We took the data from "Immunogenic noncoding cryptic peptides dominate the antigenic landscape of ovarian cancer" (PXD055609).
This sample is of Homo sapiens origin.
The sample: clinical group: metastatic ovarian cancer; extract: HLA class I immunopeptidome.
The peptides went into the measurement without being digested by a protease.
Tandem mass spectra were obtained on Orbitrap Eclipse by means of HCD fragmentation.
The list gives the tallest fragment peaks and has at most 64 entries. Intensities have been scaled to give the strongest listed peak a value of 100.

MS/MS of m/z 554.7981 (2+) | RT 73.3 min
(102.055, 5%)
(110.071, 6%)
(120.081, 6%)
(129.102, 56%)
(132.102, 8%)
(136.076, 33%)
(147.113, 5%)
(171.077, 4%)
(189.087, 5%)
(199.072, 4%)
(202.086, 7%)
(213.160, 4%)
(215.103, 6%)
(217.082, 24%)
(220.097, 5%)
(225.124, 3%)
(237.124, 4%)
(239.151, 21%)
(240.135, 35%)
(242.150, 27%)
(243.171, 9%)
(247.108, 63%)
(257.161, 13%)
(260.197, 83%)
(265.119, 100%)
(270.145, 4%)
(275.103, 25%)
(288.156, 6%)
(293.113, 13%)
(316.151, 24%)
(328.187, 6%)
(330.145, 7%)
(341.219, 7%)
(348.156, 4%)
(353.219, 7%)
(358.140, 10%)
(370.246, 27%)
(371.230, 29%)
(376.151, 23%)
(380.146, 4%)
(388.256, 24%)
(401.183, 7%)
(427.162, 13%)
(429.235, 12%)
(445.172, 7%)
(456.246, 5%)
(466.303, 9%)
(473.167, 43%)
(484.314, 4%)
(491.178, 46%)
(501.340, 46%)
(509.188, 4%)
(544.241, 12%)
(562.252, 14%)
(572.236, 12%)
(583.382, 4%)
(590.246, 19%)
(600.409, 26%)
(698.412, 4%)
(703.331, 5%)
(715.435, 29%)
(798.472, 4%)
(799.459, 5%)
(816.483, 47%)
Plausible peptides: {"EYTDVLQKI": "secure"}
PTMs: none; Formula: C50H81N11O17; Monoisotopic mass: 1107.5812 Da; Precursor mass error: +0.4 ppm; Matched intensity: 67%; Cleavages seen: 7 of 8; Taxon: Homo sapiens; Order taken from the database: E1-Y2
Interpreted peaks: 132.102 is y1 +I, 260.197 is y2 +K, 388.256 is y3 +Q, 501.340 is y4 +L, 600.409 is y5 +V, 715.435 is y6 +D, 816.483 is y7 +T, 293.113 is b2 +EY, 509.188 is b4 +TD, 243.171 is y2-NH3, 370.246 is y3-H2O, 371.230 is y3-NH3, 484.314 is y4-NH3, 583.382 is y5-NH3, 698.412 is y6-NH3, 798.472 is y7-H2O, 799.459 is y7-NH3, 275.103 is b2-H2O, 376.151 is b3-H2O, 491.178 is b4-H2O, 590.246 is b5-H2O, 703.331 is b6-H2O, 102.055 is a1, 265.119 is a2, 189.087 is internal TD-CO, 199.072 is internal TD-H2O, 213.160 is internal VL, 215.103 is internal DV, 217.082 is internal TD, 242.150 is internal LQ, 257.161 is internal QK, 316.151 is internal TDV, 328.187 is internal DVL, 341.219 is internal VLQ, 380.146 is internal YTD, 429.235 is internal TDVL, 456.246 is internal DVLQ, 136.076 is Y immonium